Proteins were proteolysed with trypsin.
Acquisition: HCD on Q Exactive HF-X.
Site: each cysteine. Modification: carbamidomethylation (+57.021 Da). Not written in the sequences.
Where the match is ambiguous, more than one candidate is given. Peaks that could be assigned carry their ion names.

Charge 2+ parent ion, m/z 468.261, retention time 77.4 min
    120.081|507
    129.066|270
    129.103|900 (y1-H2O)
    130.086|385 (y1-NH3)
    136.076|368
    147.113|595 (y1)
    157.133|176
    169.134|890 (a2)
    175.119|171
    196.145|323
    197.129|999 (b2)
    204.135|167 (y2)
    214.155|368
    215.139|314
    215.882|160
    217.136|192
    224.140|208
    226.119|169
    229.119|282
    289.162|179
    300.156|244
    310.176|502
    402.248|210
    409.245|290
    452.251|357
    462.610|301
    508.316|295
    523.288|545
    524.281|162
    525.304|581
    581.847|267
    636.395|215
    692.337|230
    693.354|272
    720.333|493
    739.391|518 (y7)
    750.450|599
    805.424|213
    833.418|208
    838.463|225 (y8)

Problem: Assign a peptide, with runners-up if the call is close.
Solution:
  PVGPHIMGK [0.98]

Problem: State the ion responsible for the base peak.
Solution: m/z 197.129 is assigned as b2, that is, the first 2 residues (PV), charge 1+.